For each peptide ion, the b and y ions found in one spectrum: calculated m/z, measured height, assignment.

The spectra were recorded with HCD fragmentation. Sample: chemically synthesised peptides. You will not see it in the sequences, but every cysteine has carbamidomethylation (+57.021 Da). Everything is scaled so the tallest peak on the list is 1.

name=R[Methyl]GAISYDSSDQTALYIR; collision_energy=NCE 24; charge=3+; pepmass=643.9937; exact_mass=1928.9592
1. 175.1190,0.23 <y(1)>
2. 288.2030,0.28 <y(2)>
3. 368.7213,0.02 <y(6) 2+>
4. 389.1981,0.13 <b(7) 2+>
5. 412.2667,0.29 <b(4)>
6. 451.2664,0.64 <y(3)>
7. 499.2987,0.33 <b(5)>
8. 533.7437,0.21 <b(10) 2+>
9. 564.3504,0.64 <y(4)>
10. 577.2960,0.02 <y(10) 2+>
11. 597.7729,0.15 <b(11) 2+>
12. 635.3875,1.00 <y(5)>
13. 648.2968,0.64 <b(12) 2+>
14. 662.3621,0.44 <b(6)>
15. 683.8153,0.16 <b(13) 2+>
16. 736.4352,0.81 <y(6)>
17. 740.3574,0.17 <b(14) 2+>
18. 777.3890,0.67 <b(7)>
19. 821.8890,0.07 <b(15) 2+>
20. 951.4531,0.24 <b(9)>
21. 979.5208,0.24 <y(8)>
22. 1066.4800,0.31 <b(10)>
23. 1153.5848,0.09 <y(10)>
24. 1194.5386,0.08 <b(11)>

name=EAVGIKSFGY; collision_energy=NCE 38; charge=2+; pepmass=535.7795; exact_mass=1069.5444
1. 182.0812,0.94 <y(1)>
2. 201.0870,0.94 <b(2)>
3. 239.1026,0.53 <y(2)>
4. 300.1554,0.05 <b(3)>
5. 357.1768,0.08 <b(4)>
6. 386.1711,0.11 <y(3)>
7. 470.2609,0.04 <b(5)>
8. 473.2031,0.06 <y(4)>
9. 601.2980,1.00 <y(5)>
10. 685.3879,0.04 <b(7)>
11. 714.3821,0.14 <y(6)>
12. 771.4036,0.58 <y(7)>
13. 870.4720,0.10 <y(8)>
14. 941.5091,0.01 <y(9)>

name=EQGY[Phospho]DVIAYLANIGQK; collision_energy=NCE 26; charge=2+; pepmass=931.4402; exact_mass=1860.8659
1. 147.1128,0.04 <y(1)>
2. 258.1085,0.07 <b(2)>
3. 315.1299,0.01 <b(3)>
4. 332.1928,0.21 <y(3)>
5. 445.2769,0.07 <y(4)>
6. 558.1595,0.02 <b(4)>
7. 559.3198,0.15 <y(5)>
8. 630.3569,0.33 <y(6)>
9. 673.1865,0.05 <b(5)>
10. 743.4410,0.40 <y(7)>
11. 772.2549,0.14 <b(6)>
12. 866.9189,0.02 <y(15) 2+>
13. 885.3390,0.12 <b(7)>
14. 906.5043,0.58 <y(8)>
15. 956.3761,0.09 <b(8)>
16. 977.5414,1.00 <y(9)>
17. 1090.6255,0.56 <y(10)>
18. 1119.4395,0.08 <b(9)>
19. 1189.6940,0.09 <y(11)>
20. 1232.5234,0.05 <b(10)>
21. 1304.7208,0.11 <y(12)>
22. 1547.7505,0.02 <y(13)>
23. 1604.7720,0.11 <y(14)>

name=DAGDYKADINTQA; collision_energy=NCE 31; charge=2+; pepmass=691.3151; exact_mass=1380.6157
1. 187.0713,1.00 <b(2)>
2. 218.1135,0.65 <y(2)>
3. 244.0928,0.29 <b(3)>
4. 319.1612,0.24 <y(3)>
5. 359.1198,0.49 <b(4)>
6. 433.2041,0.03 <y(4)>
7. 522.1830,0.24 <b(5)>
8. 532.2382,0.13 <b(10) 2+>
9. 582.7620,0.53 <b(11) 2+>
10. 650.2780,0.15 <b(6)>
11. 721.3151,0.23 <b(7)>
12. 836.3421,0.65 <b(8)>
13. 949.4261,0.73 <b(9)>
14. 1023.5106,0.08 <y(9)>
15. 1063.4691,0.52 <b(10)>
16. 1138.5375,0.05 <y(10)>
17. 1195.5590,0.07 <y(11)>

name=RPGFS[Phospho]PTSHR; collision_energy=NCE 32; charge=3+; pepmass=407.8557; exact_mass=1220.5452
1. 156.5926,0.07 <y(2) 2+>
2. 175.1190,0.55 <y(1)>
3. 200.1086,0.12 <y(3) 2+>
4. 254.1611,0.29 <b(2)>
5. 311.1826,0.37 <b(3)>
6. 312.1779,0.31 <y(2)>
7. 399.2099,1.00 <y(3)>
8. 458.2510,0.19 <b(4)>
9. 500.2576,0.91 <y(4)>
10. 597.3104,0.10 <y(5)>

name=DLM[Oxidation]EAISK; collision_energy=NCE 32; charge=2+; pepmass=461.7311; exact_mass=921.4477
1. 147.1128,0.30 <y(1)>
2. 229.1183,0.38 <b(2)>
3. 234.1448,0.95 <y(2)>
4. 347.2289,0.32 <y(3)>
5. 347.6756,0.12 <y(6) 2+>
6. 376.1537,0.14 <b(3)>
7. 404.2177,0.13 <y(7) 2+>
8. 418.2660,0.39 <y(4)>
9. 505.1963,0.06 <b(4)>
10. 547.3086,0.63 <y(5)>
11. 576.2334,0.07 <b(5)>
12. 694.3440,1.00 <y(6)>

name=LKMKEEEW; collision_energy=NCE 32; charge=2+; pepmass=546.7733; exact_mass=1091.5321
1. 205.0972,0.62 <y(1)>
2. 242.1863,0.19 <b(2)>
3. 334.1397,0.04 <y(2)>
4. 373.2268,0.11 <b(3)>
5. 444.7284,0.05 <b(7) 2+>
6. 490.2313,0.44 <y(7) 2+>
7. 501.3217,0.05 <b(4)>
8. 592.2249,0.04 <y(4)>
9. 630.3643,0.04 <b(5)>
10. 720.3199,0.22 <y(5)>
11. 759.4069,0.12 <b(6)>
12. 851.3604,1.00 <y(6)>
13. 888.4495,0.38 <b(7)>
14. 979.4553,0.21 <y(7)>

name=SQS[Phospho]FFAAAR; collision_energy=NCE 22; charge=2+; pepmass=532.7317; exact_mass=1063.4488
1. 175.1190,0.10 <y(1)>
2. 216.0979,0.86 <b(2)>
3. 246.1561,0.17 <y(2)>
4. 317.1932,0.24 <y(3)>
5. 383.0963,0.12 <b(3)>
6. 388.2303,0.45 <y(4)>
7. 489.2157,0.10 <y(8) 2+>
8. 530.1647,0.02 <b(4)>
9. 535.2987,0.59 <y(5)>
10. 677.2331,0.05 <b(5)>
11. 682.3671,0.44 <y(6)>
12. 748.2702,0.02 <b(6)>
13. 819.3073,0.02 <b(7)>
14. 849.3655,1.00 <y(7)>

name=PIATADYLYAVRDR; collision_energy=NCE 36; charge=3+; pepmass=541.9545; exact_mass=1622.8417
1. 175.1190,0.28 <y(1)>
2. 211.1441,0.20 <b(2)>
3. 282.1812,0.06 <b(3)>
4. 290.1459,0.04 <y(2)>
5. 390.2116,0.04 <y(6) 2+>
6. 446.7536,0.03 <y(7) 2+>
7. 528.2853,0.62 <y(8) 2+>
8. 545.3154,0.01 <y(4)>
9. 585.7988,0.09 <y(9) 2+>
10. 616.3525,0.03 <y(5)>
11. 621.3173,0.14 <y(10) 2+>
12. 671.8411,0.25 <y(11) 2+>
13. 707.3597,1.00 <y(12) 2+>
14. 763.9017,0.32 <y(13) 2+>
15. 779.4158,0.06 <y(6)>
16. 892.4999,0.03 <y(7)>
17. 1055.5632,0.01 <y(8)>
18. 1170.5902,0.02 <y(9)>
19. 1241.6273,0.02 <y(10)>

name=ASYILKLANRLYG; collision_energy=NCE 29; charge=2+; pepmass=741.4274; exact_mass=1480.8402
1. 159.0764,0.03 <b(2)>
2. 239.1026,0.05 <y(2)>
3. 322.1397,0.59 <b(3)>
4. 352.1867,0.01 <y(3)>
5. 435.2238,0.61 <b(4)>
6. 467.7771,0.11 <y(8) 2+>
7. 508.2878,0.05 <y(4)>
8. 524.3191,0.16 <y(9) 2+>
9. 548.3079,0.18 <b(5)>
10. 565.8376,0.16 <b(10) 2+>
11. 580.8611,0.14 <y(10) 2+>
12. 662.3928,0.20 <y(11) 2+>
13. 676.4028,0.03 <b(6)>
14. 693.3679,0.63 <y(6)>
15. 703.9114,0.21 <b(12) 2+>
16. 705.9088,0.09 <y(12) 2+>
17. 789.4869,0.19 <b(7)>
18. 806.4519,1.00 <y(7)>
19. 860.5240,0.07 <b(8)>
20. 934.5469,0.87 <y(8)>
21. 1047.6310,0.70 <y(9)>
22. 1130.6681,0.01 <b(10)>
23. 1160.7150,0.13 <y(10)>
24. 1243.7521,0.01 <b(11)>
25. 1323.7783,0.02 <y(11)>